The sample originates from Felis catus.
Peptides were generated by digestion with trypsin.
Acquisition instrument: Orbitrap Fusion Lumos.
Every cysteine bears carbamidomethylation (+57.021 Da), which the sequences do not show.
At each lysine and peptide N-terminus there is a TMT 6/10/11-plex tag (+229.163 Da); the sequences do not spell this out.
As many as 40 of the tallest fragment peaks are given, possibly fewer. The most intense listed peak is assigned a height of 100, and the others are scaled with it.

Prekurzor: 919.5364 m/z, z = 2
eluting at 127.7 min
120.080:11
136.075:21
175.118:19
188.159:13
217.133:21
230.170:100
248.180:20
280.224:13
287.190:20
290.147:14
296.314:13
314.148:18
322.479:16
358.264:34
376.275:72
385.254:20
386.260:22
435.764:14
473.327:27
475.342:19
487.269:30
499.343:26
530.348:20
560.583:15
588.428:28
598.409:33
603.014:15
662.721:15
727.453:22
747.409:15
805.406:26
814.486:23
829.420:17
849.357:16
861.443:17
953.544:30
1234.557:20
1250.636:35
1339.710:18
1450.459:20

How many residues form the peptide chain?
The peptide has 13 residues.

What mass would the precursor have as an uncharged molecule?
Multiplying (m/z − 1.00728) by 2 gives a neutral mass of 1837.058 Da.

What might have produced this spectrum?
GVIVESAYSDIVK
Conf.: 99%

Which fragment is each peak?
230.170,intact tag
376.275,y1
1250.636,b10
358.264,a2
598.409,b4
953.544,y6
588.428,y3
499.343,b3
814.486,b6
386.260,b2
727.453,b5
136.075,imm(Y)
287.190,b1
475.342,y2
1339.710,y10

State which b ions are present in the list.
b1, b2, b3, b4, b5, b6 and b10.

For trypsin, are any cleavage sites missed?
Zero.